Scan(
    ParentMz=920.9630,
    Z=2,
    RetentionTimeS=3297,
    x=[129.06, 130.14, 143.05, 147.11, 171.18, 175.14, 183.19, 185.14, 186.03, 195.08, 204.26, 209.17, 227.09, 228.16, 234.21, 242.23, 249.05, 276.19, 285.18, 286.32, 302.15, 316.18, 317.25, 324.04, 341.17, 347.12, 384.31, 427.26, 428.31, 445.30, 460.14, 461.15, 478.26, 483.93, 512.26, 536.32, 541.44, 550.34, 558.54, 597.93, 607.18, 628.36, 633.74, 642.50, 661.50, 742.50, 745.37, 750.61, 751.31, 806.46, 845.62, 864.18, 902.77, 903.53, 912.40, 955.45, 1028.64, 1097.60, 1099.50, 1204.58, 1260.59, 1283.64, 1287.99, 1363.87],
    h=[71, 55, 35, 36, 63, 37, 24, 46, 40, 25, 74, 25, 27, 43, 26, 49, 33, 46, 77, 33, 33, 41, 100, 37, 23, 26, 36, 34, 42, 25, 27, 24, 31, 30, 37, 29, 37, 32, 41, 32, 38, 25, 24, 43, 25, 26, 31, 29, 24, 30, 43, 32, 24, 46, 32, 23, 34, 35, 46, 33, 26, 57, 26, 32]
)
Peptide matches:
#1 NPEHGDYATNLALQLGK [0.99]
Mods: none
Formula: C80H125N23O27
Calculated mass: 1839.9115 Da
Intensity explained: 31%
Protein's organism: Mycolicibacterium smegmatis
Measured neutral mass: 1839.911 Da
Fragment ions:
ion	m/z
y1+	147.11
y2+	204.26
y3+	317.25
y4+	445.30
y5+	558.54
y7+	742.50
y10+	1028.64
y13+	1363.87
y14++	751.31
y16++	864.18
b3+	341.17
b4+	478.26
b10+	1099.50
b12+	1283.64
b12++	642.50
y4-H2O+	427.26
b2-NH3+	195.08
b4-H2O+	460.14
precursor-H2O++	912.40

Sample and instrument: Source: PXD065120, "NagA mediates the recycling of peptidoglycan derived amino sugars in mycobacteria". The analysed material came from Mycolicibacterium smegmatis. Sample conditions: material: whole cells; medium: Middlebrook 7H9; time: mid-exponential phase (OD600 0.8); genotype: wild type. The proteins underwent trypsin digestion. The instrument used was Orbitrap Fusion. MS2 resolution: low (0.5 m/z tolerance).